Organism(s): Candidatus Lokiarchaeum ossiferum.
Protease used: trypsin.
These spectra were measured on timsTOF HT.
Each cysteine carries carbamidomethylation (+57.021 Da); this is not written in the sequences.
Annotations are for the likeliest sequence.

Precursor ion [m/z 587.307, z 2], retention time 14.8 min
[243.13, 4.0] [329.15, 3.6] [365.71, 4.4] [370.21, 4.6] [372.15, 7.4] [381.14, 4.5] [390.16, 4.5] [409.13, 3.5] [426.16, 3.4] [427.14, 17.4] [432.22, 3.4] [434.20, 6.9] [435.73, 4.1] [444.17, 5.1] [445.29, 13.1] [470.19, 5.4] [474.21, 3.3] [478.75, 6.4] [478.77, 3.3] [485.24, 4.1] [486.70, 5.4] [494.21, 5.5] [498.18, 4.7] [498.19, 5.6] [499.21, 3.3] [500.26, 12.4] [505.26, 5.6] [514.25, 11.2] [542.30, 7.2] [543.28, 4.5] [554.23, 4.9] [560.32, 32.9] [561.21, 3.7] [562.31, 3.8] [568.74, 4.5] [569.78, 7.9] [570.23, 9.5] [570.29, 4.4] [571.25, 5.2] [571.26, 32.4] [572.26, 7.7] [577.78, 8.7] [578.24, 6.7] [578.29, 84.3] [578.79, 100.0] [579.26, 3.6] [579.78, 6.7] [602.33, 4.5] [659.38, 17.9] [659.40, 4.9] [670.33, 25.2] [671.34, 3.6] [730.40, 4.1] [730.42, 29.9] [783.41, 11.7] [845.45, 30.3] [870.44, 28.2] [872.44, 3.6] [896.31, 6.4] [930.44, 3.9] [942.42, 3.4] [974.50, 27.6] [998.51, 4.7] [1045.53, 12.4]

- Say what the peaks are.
  445.29 -> y4, 560.32 -> y5 +D, 659.38 -> y6 +V, 730.42 -> y7 +A, 365.71 -> y7++, 845.45 -> y8 +D, 974.50 -> y9 +E, 1045.53 -> y10 +A, 329.15 -> b3 +QAE, 444.17 -> b4 +D, 514.25 -> b10++, 542.30 -> y5-H2O, 478.75 -> y9-H2O++, 426.16 -> b4-H2O, 427.14 -> b4-NH3, 498.18 -> b5-NH3, 578.29 -> prec-H2O++, 578.79 -> prec-NH3++

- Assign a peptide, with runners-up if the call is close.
  QAEDAVDAARK
Estimated probability: 90%
Runners-up: -

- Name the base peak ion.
  The annotation at m/z 578.79 is prec-NH3++, which stands for the whole peptide after loss of ammonia.

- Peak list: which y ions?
  y4, y5, y6, y7, y8, y9 and y10.

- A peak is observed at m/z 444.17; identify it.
  m/z 444.17 is labelled b4, which refers to the first 4 residues (QAED), charge 1+.

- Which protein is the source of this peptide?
  Ketoisovalerate oxidoreductase subunit VorA (NEF87_002421, A0ABY6HRK0), residues 286 to 296.